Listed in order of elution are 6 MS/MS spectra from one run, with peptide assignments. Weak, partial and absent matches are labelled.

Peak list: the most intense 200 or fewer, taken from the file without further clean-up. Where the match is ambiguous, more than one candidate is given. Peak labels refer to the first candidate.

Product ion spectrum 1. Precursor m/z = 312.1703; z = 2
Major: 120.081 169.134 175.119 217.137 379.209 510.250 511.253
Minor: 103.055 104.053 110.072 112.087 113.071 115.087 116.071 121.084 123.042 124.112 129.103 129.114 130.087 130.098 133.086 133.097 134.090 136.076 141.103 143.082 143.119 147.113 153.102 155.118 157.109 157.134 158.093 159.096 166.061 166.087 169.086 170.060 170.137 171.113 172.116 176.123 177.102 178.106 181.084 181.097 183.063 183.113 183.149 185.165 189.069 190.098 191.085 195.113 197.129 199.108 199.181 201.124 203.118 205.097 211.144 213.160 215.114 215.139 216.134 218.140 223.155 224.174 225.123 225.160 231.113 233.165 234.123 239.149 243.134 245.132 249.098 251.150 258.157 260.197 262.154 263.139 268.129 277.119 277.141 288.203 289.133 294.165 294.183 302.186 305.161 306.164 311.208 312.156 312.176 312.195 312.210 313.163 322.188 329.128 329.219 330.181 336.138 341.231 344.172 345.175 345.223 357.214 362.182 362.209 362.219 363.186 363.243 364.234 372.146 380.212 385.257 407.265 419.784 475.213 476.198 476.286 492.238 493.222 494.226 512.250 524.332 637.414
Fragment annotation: none made
Proposed peptides: unidentified

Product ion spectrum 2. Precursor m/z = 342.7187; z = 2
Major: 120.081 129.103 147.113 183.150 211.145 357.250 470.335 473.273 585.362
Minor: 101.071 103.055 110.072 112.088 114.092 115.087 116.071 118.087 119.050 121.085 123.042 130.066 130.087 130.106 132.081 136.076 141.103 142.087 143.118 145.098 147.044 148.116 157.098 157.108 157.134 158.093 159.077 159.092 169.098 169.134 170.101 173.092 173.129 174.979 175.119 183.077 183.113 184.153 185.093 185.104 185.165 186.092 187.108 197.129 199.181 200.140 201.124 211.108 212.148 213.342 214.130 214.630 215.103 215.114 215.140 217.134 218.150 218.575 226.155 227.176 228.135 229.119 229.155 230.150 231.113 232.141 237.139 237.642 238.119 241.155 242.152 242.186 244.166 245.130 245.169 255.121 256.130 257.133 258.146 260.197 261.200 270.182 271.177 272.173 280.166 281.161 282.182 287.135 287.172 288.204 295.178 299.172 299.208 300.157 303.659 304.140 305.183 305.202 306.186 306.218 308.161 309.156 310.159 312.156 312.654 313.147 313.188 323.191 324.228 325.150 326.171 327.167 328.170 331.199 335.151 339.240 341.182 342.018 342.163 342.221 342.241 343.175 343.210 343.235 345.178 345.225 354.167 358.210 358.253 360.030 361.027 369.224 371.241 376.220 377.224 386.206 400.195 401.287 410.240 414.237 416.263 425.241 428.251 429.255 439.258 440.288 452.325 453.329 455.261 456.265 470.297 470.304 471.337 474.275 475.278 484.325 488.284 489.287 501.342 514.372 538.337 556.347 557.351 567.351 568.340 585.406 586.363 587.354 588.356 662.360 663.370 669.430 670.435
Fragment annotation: none made
Proposed peptides: unknown

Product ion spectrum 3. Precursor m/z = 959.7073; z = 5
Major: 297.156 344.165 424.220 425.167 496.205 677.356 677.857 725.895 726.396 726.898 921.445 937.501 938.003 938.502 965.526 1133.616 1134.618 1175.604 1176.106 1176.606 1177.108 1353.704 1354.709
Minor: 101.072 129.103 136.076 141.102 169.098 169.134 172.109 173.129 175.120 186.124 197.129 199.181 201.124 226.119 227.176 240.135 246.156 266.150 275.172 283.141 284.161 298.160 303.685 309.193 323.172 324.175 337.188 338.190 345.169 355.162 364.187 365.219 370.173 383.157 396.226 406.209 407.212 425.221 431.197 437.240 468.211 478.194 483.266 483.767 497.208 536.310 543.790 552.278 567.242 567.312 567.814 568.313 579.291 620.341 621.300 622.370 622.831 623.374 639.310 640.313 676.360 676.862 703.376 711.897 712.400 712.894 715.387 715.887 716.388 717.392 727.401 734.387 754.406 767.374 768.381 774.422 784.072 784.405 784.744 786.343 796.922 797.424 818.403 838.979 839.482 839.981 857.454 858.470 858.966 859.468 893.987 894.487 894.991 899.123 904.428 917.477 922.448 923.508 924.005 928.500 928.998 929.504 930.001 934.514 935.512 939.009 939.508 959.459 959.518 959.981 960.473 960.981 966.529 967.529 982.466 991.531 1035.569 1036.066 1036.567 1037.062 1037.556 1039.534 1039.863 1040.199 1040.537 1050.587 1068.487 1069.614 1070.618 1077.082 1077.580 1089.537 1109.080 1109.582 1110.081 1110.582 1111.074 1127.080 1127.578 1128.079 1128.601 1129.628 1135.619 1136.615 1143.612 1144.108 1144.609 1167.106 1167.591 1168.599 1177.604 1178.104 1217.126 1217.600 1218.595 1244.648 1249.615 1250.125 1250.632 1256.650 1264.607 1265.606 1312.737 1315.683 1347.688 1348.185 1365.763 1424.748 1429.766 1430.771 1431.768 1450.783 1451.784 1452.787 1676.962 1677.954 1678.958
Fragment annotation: none made
Proposed peptides: no peptide assigned

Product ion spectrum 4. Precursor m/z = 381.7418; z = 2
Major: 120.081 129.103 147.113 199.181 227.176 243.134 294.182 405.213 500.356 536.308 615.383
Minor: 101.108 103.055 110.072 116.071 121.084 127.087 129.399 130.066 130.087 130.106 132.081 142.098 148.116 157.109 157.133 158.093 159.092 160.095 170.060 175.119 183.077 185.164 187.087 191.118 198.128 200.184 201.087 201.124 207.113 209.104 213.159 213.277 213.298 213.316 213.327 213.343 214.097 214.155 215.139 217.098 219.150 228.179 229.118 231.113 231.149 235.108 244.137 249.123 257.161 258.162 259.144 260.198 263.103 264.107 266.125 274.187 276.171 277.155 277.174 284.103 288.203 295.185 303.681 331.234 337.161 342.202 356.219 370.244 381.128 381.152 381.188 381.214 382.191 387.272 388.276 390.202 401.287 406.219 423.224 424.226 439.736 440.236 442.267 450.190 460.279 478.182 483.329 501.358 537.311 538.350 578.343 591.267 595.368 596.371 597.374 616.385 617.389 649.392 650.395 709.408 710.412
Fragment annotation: none made
Proposed peptides: no confident match

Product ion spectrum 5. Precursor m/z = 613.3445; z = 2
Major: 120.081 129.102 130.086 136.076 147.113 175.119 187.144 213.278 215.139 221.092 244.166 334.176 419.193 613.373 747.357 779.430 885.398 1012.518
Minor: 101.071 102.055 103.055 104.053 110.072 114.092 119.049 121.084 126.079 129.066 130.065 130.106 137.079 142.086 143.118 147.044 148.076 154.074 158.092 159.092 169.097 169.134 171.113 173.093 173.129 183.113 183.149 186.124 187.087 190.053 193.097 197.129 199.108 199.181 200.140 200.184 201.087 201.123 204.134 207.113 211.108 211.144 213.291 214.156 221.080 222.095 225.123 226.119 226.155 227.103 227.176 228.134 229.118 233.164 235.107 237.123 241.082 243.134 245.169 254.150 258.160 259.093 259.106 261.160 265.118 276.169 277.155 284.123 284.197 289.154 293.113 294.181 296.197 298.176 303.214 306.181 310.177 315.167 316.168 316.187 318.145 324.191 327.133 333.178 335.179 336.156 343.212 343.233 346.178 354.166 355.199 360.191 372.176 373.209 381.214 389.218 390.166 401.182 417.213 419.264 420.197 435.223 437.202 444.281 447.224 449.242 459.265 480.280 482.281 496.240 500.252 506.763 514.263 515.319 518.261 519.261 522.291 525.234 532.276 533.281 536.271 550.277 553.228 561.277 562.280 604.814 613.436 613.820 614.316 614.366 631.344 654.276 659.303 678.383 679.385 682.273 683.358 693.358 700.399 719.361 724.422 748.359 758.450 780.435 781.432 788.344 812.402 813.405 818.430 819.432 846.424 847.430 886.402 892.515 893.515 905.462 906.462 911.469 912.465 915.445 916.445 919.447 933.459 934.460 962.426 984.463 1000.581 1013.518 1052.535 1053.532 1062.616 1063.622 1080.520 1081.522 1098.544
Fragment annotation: none made
Proposed peptides: not identified

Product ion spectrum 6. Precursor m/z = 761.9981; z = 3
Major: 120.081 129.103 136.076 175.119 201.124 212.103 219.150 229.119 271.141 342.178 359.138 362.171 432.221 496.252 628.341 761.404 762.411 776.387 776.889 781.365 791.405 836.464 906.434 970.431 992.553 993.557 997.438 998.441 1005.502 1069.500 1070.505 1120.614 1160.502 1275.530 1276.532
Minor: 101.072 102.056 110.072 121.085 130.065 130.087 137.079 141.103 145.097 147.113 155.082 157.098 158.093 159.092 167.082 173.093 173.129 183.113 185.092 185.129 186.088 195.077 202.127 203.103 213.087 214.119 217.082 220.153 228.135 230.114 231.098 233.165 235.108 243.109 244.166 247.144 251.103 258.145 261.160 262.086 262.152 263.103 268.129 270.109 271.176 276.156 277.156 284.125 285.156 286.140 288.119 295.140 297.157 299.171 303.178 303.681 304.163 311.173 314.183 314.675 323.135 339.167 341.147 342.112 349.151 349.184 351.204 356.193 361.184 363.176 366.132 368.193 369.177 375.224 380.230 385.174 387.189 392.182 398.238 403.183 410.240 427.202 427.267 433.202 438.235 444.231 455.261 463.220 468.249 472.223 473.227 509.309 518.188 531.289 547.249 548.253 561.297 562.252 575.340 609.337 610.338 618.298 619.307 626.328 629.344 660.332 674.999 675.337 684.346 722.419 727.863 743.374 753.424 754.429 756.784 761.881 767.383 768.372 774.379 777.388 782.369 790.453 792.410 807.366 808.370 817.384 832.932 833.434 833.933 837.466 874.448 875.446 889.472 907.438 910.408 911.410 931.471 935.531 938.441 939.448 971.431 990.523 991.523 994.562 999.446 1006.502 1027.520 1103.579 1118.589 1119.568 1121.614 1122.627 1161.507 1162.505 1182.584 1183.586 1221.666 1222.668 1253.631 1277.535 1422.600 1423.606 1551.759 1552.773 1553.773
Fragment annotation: none made
Proposed peptides: none found

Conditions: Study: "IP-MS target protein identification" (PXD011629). Monoclonal antibodies were used to immunoprecipitate their target proteins from cell culture extracts, maize or zebrafish tissue lysates. The specific bands, identified by comparison with a negative antibody control on SDS-PAGE and Western blot, were excised and analysed by LC-MS/MS to identify the antigen. Conditions of this sample: material: SDS-PAGE gel band of immunoprecipitate; treatment: immunoprecipitation with monoclonal antibody; extract: antibody pull-down, in-gel digest. The protease used was trypsin. The experiment used HCD for fragmentation.